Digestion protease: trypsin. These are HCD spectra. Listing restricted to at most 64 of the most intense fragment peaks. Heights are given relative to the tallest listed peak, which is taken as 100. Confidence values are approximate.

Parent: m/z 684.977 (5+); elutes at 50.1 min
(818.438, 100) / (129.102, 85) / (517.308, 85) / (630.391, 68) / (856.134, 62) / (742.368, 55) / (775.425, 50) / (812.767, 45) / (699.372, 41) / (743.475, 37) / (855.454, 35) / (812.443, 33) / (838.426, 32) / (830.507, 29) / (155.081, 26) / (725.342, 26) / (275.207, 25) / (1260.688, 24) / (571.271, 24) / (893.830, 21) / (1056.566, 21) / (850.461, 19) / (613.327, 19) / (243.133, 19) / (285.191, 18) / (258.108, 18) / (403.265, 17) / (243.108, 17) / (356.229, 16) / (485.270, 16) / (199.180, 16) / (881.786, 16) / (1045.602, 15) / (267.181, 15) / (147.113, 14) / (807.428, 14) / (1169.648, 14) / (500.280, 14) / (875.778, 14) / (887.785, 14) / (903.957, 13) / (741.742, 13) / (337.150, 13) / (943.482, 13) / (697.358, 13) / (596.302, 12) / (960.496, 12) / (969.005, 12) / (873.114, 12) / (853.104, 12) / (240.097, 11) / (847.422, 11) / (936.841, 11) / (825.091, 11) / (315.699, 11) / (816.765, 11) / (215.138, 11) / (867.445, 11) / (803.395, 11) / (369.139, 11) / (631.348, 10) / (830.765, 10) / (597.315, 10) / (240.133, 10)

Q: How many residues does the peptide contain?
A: Length: 29 residues.

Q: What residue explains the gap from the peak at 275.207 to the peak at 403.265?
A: Observed 128.058, residue mass 128.059, matched to glutamine (Q).

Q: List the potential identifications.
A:
#1 (+43.01)-KLAEQELIETSERVQLLHSQNTSLINQKK (firm)

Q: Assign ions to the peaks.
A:
ion	m/z
y1-H2O	129.102
y1	147.113
int(EL-CO)	215.138
int(EQ-H2O)	240.097
int(QN)	243.108
int(EL)	243.133
int(EQ)	258.108
b2-H2O	267.181
y2	275.207
b2	285.191
y5++	315.699
b3	356.229
y3	403.265
b4	485.270
y4-NH3	500.280
y4	517.308
b5-NH3	596.302
b5	613.327
y5	630.391
y12++	699.372
b6-NH3	725.342
y19+++	741.742
b6	742.368
y6	743.475
y20+++	775.425
y21+++	818.438
y7	830.507
b21+++	830.765
b7-NH3	838.426
b7	855.454
y22+++	856.134
y23+++	893.830
y24+++	936.841
y9	1045.602
y11	1260.688

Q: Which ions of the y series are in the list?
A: y1, y2, y3, y4, y5, y6, y7, y9, y11, y12, y19, y20, y21, y22, y23 and y24.